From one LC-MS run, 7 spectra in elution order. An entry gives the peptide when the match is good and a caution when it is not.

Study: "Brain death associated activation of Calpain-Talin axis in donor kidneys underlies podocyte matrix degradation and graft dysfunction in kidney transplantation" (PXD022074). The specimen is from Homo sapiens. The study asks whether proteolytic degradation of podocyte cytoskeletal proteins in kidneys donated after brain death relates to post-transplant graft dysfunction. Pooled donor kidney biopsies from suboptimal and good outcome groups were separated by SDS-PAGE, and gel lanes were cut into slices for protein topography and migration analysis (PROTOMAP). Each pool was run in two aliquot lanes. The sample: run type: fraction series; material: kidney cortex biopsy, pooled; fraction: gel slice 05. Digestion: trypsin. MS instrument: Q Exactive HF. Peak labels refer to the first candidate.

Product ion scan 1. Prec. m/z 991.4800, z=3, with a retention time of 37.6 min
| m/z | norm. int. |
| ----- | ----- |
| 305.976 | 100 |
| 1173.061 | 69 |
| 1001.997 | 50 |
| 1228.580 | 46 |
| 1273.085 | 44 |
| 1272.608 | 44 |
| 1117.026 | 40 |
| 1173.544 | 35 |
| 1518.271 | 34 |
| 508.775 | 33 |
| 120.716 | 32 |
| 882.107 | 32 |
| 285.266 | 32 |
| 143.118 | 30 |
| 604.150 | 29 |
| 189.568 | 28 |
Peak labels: y17++ (1001.997), y21-H2O++ (1228.580), y22++ (1273.085), y19++ (1117.026), y20++ (1173.544), a2+ (143.118)
Match: GLQEAQLDDTKVQEGSQEEELRQAN[Deamidated]R
Reliability: 25%
Alternative assignments: GLQEAQLDDTKVQ[Deamidated]EGSQEEELRQANR (10%); GLQEAQLDDTKVQEGSQ[Deamidated]EEELRQANR (10%); GLQEAQLDDTKVQEGSQEEELRQ[Deamidated]ANR (10%)
The peaks do not settle the modification site.

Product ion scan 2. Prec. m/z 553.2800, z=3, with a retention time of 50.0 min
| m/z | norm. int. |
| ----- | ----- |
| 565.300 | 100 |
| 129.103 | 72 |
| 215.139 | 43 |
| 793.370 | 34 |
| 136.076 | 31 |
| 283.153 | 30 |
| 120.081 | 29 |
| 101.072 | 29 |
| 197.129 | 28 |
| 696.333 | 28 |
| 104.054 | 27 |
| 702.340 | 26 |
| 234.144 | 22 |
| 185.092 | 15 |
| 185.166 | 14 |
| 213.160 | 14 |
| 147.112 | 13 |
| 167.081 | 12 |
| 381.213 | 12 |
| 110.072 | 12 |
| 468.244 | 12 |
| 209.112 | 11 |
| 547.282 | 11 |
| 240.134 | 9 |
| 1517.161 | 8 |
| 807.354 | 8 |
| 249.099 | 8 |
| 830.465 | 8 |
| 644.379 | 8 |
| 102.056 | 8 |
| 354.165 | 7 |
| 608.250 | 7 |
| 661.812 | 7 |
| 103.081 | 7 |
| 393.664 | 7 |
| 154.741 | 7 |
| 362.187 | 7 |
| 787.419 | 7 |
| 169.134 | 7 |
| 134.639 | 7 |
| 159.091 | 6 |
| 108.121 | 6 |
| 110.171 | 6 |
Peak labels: y5+ (565.300), y1-H2O+ (129.103), a2+ (215.139), Y immonium (136.076), y5++ (283.153), F immonium (120.081), Q immonium (101.072), y6+ (696.333), M immonium (104.054), b6-H2O+ (702.340), y2+ (234.144), internal PS (185.092), y1+ (147.112), internal PS-H2O (167.081), y3+ (381.213), y4+ (468.244), a1+ (102.056), b3-H2O+ (354.165)
Match: ELEKYGIQMPSFSK via the M+1 peak
Reliability: 85%
Alternative assignments: ELEKYGIQ[Deamidated]MPSFSK (5%)
Either deamidation, or the instrument picked a heavier isotope.
Modified residues: none
Formula: C75H117N17O23S
Order not shown by the fragments: E1-Q8

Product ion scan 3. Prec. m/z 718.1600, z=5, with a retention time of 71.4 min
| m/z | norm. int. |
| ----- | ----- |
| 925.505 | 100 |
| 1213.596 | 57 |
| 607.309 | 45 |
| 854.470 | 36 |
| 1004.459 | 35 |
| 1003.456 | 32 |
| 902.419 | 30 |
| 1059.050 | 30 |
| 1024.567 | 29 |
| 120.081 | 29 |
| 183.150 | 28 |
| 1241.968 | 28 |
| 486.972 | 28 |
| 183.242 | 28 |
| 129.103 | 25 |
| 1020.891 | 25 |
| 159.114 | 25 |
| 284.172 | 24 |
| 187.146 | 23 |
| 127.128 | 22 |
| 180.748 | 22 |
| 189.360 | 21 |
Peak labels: b8+ (925.505), y11+ (1213.596), y11++ (607.309), b7+ (854.470), y9+ M+1 (1004.459), y9+ (1003.456), y8+ (902.419), b18++ (1059.050), b9+ (1024.567), F immonium (120.081), y1-H2O+ (129.103), y2+ (284.172)
Match: IIRDLQDAVTELSKEFQ[Deamidated]EAGEPITDDSTSLHK
Reliability: 45%
Alternative assignments: IIRDLQDAVTELSKEFQEAGEPITDDSTSLHK via the M+1 peak (40%)
Either deamidation, or the instrument picked a heavier isotope.

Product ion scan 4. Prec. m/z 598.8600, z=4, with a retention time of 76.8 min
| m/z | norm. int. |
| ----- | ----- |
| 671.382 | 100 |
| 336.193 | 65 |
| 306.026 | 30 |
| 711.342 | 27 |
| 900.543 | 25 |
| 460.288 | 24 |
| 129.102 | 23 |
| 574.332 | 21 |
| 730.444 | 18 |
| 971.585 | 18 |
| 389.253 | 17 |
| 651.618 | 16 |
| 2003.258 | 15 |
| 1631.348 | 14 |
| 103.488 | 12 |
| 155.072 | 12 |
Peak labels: y6+ (671.382), y6++ (336.193), b17-H2O++ (900.543), y4+ (460.288), y5+ (574.332), b3+ (389.253)
Match: FKLLTLGLSLLHADVVPNATIR via the M+1 peak
Reliability: 60%

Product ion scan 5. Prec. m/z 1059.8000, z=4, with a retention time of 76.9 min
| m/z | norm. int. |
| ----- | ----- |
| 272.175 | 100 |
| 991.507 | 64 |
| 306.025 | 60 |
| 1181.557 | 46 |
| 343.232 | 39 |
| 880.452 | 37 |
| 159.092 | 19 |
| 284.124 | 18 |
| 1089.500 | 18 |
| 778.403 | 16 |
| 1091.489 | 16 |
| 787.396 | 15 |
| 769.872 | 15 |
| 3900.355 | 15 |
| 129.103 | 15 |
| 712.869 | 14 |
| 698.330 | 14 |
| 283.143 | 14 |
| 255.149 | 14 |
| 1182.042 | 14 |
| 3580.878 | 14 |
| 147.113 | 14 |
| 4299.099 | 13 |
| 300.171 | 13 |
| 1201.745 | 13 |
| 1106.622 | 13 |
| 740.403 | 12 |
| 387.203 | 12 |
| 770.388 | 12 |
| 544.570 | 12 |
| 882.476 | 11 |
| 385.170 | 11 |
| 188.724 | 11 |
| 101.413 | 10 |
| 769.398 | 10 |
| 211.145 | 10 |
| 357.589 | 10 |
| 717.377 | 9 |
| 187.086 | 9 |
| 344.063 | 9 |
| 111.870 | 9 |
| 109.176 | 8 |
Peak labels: y17++ (991.507), y7+ (880.452), internal PAD (284.124), b15++ (778.403), b8+ (787.396), b15-NH3++ (769.872), y1-H2O+ (129.103), b14++ (712.869), internal PNA (283.143), y1+ (147.113), y9+ (1106.622), b9-H2O+ (882.476), internal PADT (385.170), b8-H2O+ (769.398), b2+ (211.145), y6+ (717.377), y3-NH3++ (187.086)
Match: IPADTFAALKNPNAMLVNLEEPLASTYQDILYQAKQDK via the M+2 peak
Reliability: 45%
Alternative assignments: IPADTFAALKNPNAMLVN[Deamidated]LEEPLASTYQDILYQAKQDK via the M+1 peak (15%)
Either deamidation, or the instrument picked a heavier isotope.

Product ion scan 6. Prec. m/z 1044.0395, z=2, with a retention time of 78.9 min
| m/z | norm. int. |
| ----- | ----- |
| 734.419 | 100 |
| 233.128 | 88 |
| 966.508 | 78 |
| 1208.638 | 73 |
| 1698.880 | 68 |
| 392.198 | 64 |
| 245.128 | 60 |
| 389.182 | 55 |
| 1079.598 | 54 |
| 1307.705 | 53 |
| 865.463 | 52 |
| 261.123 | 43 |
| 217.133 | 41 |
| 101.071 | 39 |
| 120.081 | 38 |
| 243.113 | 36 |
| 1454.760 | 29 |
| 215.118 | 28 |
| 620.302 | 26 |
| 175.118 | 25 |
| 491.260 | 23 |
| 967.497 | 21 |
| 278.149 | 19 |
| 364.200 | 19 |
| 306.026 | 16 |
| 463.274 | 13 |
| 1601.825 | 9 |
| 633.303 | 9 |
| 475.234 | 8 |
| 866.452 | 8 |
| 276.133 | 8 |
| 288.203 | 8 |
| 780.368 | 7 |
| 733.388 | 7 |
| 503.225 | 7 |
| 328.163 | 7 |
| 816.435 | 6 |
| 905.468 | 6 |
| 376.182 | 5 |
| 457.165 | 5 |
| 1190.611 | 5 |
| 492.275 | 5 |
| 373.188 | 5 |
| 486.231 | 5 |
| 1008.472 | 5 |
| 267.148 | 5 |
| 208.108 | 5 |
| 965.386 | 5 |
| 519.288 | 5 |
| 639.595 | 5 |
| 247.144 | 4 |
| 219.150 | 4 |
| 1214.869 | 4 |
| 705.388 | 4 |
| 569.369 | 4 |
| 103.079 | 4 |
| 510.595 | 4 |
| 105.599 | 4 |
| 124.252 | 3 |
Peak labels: y6+ (734.419), a2+ (233.128), y8+ (966.508), y10+ (1208.638), y14+ (1698.880), internal PFF (392.198), internal PF (245.128), b3+ (389.182), y9+ (1079.598), y11+ (1307.705), y7+ (865.463), b2+ (261.123), internal PF-CO (217.133), Q immonium (101.071), F immonium (120.081), b2-H2O+ (243.113), y12+ (1454.760), y1+ (175.118), y13+ (1601.825), b5+ (633.303), internal FQ (276.133), y2+ (288.203), b6+ (780.368), internal PFFVEL (733.388), y15-NH3++ (905.468), y10-H2O+ (1190.611), internal FQP (373.188), b4+ (486.231), b8+ (1008.472), internal FV (247.144), internal FV-CO (219.150)
Match: [Acetyl]-AFQPFFVELTMPYSVIR
Reliability: 85%
Modified residues: acetylation on the N-terminus
Formula: C101H147N21O25S
Order not shown by the fragments: A1-F2, P12-V15

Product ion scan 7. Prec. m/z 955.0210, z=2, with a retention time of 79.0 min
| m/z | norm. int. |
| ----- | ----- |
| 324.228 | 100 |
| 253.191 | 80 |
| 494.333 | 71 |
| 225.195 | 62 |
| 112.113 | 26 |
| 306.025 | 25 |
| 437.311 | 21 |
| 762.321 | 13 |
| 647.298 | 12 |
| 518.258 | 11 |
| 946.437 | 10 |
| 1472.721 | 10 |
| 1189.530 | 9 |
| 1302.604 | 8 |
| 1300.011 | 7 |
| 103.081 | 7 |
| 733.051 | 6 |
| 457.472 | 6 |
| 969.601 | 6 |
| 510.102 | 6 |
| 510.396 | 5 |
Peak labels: b3+ (324.228), b2+ (253.191), b5+ (494.333), a2+ (225.195), a1+ (112.113), b4+ (437.311), y7+ (762.321), y6+ (647.298), y5+ (518.258), y9+ (946.437), y14+ (1472.721), y11+ (1189.530), y12+ (1302.604)
Match: [Delta:H(2)C(2)]-ILAIGLINEALDEGDAQK
Reliability: 90%
Modified residues: an acetaldehyde adduct on the N-terminus
Order not shown by the fragments: I1-L2, N8-E9, A10-L11, G14-K18